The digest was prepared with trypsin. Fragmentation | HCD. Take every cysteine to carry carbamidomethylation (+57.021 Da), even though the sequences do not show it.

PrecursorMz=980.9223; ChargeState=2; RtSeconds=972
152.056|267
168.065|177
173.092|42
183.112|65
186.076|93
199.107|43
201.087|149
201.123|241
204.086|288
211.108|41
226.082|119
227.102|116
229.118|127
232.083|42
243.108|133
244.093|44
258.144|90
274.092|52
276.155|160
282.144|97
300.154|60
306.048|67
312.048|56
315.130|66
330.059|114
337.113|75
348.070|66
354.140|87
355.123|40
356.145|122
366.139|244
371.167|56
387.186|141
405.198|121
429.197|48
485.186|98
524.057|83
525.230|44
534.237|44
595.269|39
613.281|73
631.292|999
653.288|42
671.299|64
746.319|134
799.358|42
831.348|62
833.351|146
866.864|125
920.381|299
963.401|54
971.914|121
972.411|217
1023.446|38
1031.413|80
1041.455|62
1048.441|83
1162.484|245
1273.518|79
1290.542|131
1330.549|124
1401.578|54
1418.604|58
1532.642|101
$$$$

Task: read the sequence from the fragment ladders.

The 2+ precursor at m/z 980.9223 corresponds to a neutral mass of 1959.830 Da.

y series (read from the C-terminus; start 19.018, water plus a proton):
y2 276.155: +257.137 = a gap that fits E + K, or R + T (order open)
y3 405.198: +129.043 = E
y4 534.237: +129.039 = E
y5 631.292: +97.055 = P
y6 746.319: +115.027 = D
y7 833.351: +87.032 = S
y8 920.381: +87.030 = S
y9 1048.441: +128.060 = Q
y10 1162.484: +114.043 = N
y11 1290.542: +128.058 = Q
y12 1418.604: +128.062 = Q
y13 1532.642: +114.038 = N
What is left from the last y ion to MH+: 428.20 = unidentified residues

b ions, from the N-terminus, starting at a proton (1.007):
b2 229.118: +228.111 = a gap that fits D + L/I, or E + V, or M + P (order open)
b3 300.154: +71.036 = A
b4 429.197: +129.043 = E
b6 671.299: +242.102 = a gap that fits N + Q (order open)
b7 799.358: +128.059 = Q
b9 1041.455: +242.097 = a gap that fits N + Q (order open)
b? 1330.549: +289.094 = unidentified residues

Putting the steps together: {228.111}AENQQNQSSDPEE{257.137}. This is not a full sequence.

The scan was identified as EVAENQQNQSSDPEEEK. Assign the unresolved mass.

228.111: EV, 228.111 by calculation
257.137: EK, 257.138 by calculation
Whole peptide: calculated 1959.829 Da, measured 1959.830.

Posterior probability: 0.99
Assigned peaks:
| m/z | ion |
|---|---|
| 276.155 | y2 +EK |
| 405.198 | y3 +E |
| 534.237 | y4 +E |
| 631.292 | y5 +P |
| 746.319 | y6 +D |
| 833.351 | y7 +S |
| 920.381 | y8 +S |
| 1048.441 | y9 +Q |
| 1162.484 | y10 +N |
| 1290.542 | y11 +Q |
| 1418.604 | y12 +Q |
| 1532.642 | y13 +N |
| 831.348 | y14^2 +E |
| 866.864 | y15^2 +A |
| 229.118 | b2 +EV |
| 300.154 | b3 +A |
| 429.197 | b4 +E |
| 671.299 | b6 +NQ |
| 799.358 | b7 +Q |
| 1041.455 | b9 +NQ |
| 1330.549 | b12 +SSD |
| 258.144 | y2-18 |
| 387.186 | y3-18 |
| 613.281 | y5-18 |
| 1031.413 | y9-17 |
| 1273.518 | y11-17 |
| 1401.578 | y12-17 |
| 211.108 | b2-18 |
| 282.144 | b3-18 |
| 525.230 | b5-18 |
| 653.288 | b6-18 |
| 1023.446 | b9-18 |
| 201.123 | a2 |
| 971.914 | precursor-18^2 |
| 972.411 | precursor-17^2 |
| 173.092 | internal AE-28 |
| 199.107 | internal PE-28 |
| 201.087 | internal AE |
| 226.082 | internal EN-18 |
| 227.102 | internal PE |
| 243.108 | internal NQ |
| 244.093 | internal EN |
| 315.130 | internal AEN |
| 356.145 | internal PEE |
| 371.167 | internal NQQ |
| 485.186 | internal PEEE |